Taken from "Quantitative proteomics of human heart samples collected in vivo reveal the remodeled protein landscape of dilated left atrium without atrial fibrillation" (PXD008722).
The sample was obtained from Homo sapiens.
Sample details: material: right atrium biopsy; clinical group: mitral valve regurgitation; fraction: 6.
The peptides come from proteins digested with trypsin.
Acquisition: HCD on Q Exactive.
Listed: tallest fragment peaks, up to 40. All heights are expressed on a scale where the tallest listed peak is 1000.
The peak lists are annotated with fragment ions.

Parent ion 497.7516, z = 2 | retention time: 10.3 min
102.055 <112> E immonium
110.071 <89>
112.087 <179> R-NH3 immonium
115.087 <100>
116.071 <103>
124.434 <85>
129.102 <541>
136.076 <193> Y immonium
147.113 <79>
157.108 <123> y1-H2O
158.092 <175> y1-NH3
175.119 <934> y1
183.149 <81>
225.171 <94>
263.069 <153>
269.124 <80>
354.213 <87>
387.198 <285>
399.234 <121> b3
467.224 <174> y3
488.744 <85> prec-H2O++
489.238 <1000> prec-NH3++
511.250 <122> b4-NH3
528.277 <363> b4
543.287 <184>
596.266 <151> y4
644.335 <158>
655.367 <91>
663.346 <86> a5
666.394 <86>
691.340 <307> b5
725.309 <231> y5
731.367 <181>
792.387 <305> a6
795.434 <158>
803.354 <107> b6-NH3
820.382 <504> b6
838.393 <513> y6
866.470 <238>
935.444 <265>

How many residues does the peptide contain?
7 amino acid residues.

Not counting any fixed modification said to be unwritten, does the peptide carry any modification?
None.

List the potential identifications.
RLEEYER
Conf.: firm, 99%